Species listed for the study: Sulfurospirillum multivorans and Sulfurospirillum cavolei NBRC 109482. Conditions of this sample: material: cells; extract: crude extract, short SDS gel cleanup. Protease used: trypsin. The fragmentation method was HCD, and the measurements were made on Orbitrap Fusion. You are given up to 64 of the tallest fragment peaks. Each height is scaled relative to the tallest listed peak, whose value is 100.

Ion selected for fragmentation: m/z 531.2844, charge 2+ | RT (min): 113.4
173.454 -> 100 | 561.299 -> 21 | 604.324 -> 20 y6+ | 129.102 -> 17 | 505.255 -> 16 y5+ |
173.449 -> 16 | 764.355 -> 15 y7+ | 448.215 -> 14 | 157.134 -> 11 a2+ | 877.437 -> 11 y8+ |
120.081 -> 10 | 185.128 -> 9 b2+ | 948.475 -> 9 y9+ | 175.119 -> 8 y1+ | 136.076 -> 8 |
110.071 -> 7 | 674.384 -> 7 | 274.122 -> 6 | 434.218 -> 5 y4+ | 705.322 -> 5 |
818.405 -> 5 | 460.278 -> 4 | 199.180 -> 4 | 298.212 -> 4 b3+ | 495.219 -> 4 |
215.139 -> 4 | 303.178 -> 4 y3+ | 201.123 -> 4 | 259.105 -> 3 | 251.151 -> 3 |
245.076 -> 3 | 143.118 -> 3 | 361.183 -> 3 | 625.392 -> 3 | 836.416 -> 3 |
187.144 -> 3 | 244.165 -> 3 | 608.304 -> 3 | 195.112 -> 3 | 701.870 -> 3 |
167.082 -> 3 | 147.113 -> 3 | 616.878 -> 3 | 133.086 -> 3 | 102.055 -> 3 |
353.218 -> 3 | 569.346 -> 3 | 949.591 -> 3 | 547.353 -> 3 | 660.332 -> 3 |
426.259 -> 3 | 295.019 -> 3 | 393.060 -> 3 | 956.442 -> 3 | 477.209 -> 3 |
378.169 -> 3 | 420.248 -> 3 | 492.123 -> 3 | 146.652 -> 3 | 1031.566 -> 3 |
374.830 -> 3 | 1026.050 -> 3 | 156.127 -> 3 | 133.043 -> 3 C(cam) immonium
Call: LALC[Carbamidomethyl]VAMGAR
Probability: 0.99
Other candidates: nothing close
Elemental formula: C44H80N14O12S2
Matched intensity: 26%
Backbone bonds with an ion: 8 of 9
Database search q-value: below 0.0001
Precursor neutral mass: 1060.554 Da